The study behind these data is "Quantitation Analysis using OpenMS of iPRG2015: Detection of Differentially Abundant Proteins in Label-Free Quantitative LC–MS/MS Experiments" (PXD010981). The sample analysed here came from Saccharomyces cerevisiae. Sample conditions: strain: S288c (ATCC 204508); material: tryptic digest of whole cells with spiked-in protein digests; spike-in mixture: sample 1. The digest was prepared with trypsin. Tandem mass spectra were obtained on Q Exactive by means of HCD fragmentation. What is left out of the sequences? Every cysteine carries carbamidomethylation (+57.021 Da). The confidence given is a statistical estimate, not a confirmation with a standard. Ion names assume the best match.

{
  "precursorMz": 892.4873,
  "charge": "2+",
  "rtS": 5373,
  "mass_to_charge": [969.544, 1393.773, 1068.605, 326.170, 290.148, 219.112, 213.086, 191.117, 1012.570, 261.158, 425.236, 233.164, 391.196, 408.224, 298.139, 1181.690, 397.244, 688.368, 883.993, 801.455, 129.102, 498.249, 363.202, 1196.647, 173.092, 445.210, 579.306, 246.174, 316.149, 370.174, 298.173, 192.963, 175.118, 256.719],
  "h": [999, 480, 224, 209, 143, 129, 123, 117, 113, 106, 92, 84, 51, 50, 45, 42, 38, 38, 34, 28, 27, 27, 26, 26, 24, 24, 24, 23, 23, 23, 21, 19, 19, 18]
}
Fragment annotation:
  175.118 y1
  688.368 y6
  801.455 y7
  969.544 y9
  1068.605 y10
  1181.690 y11
  1393.773 y13
  219.112 b2
  290.148 b3
  391.196 b4
  191.117 a2
  363.202 a4
  173.092 int AT
  213.086 int PD
  326.170 int PDI
  425.236 int PDIV
Top candidate: AFATPDIVPALQSQVAR (0.99)
Modifications: none
Elemental formula: C80H130N22O24
Monoisotopic mass: 1782.9628 Da
Explained intensity: 79%
Protein match: Large ribosomal subunit protein uL1m (MRPL1, Q04599)
Taxon: Saccharomyces cerevisiae
Measured neutral mass: 1782.960 Da
Residues the ladder does not order: A1-F2, P5-D6, P9-A10, Q12-A16